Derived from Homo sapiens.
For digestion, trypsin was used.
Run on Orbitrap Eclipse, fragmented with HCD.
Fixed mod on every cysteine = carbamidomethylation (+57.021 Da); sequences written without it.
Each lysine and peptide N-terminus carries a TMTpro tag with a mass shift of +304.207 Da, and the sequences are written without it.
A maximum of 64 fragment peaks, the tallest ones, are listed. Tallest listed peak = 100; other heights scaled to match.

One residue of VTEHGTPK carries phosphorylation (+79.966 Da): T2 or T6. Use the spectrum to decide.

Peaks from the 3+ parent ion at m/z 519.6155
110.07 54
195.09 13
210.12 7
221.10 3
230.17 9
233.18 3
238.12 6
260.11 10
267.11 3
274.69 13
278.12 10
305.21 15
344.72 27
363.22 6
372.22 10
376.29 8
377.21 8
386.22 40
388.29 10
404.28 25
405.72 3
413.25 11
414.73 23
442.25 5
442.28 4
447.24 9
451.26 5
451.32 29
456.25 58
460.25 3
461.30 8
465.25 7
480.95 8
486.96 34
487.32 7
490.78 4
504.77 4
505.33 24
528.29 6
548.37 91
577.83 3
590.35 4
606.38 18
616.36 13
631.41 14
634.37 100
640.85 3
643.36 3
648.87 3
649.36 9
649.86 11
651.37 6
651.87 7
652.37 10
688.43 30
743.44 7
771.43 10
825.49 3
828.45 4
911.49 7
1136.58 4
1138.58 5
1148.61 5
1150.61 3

Ion evidence (b4^2+ at 386.22, b2 at 505.33 and b3 at 634.37) fits T6, not T2. T6 is the site: VTEHGT[Phospho]PK.

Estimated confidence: 99%
Marked peaks:
* 634.37 = b3
* 548.37 = y2
* 456.25 = b6-H3PO4^2+
* 110.07 = imm. H
* 386.22 = b4^2+
* 486.96 = precursor-H3PO4^3+
* 688.43 = y4-H3PO4
* 451.32 = y1
* 344.72 = y4-H3PO4^2+
* 404.28 = b1
* 505.33 = b2
* 414.73 = b5^2+
* 606.38 = a3
* 305.21 = tag ion
* 631.41 = y3-H3PO4
* 274.69 = y2^2+
* 195.09 = int HG
* 616.36 = b3-H2O
* 413.25 = y5-H3PO4^2+
* 771.43 = b4
* 376.29 = a1
* 377.21 = b4-H2O^2+
* 743.44 = a4
* 487.32 = b2-H2O
* 911.49 = b6-H3PO4
* 528.29 = y7-H3PO4^2+
* 504.77 = b7-H3PO4^2+
* 828.45 = b5
* 405.72 = b5-H2O^2+
* 267.11 = int EH
* 825.49 = y5-H3PO4